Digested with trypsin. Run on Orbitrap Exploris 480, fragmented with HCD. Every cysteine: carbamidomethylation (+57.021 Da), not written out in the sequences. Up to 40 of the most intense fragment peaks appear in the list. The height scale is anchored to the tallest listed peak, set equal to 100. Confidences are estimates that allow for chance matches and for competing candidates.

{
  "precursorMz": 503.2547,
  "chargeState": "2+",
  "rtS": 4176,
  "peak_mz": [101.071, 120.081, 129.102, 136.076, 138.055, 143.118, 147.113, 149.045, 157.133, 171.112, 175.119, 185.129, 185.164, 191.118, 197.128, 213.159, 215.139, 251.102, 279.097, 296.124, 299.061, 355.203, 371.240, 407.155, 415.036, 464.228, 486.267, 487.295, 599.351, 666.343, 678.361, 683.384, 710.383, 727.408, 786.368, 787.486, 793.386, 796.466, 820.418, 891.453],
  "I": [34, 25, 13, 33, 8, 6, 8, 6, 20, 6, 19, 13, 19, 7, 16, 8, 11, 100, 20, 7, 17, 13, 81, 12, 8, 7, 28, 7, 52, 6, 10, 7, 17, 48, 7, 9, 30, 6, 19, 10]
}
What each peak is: [(251.10, "a2"), (371.24, "y3"), (599.35, "y5"), (727.41, "y6"), (101.07, "imm. Q"), (136.08, "imm. Y"), (486.27, "y4"), (279.10, "b2"), (175.12, "y1"), (710.38, "y6-NH3"), (197.13, "PV internal"), (355.20, "y6-H2O(2+)"), (407.16, "b3")]
Top candidate: DYQLDPVR
How sure: firm, 99%
Bonds covered: 5 of 7
Order not shown by the fragments: D1-Y2, P6-V7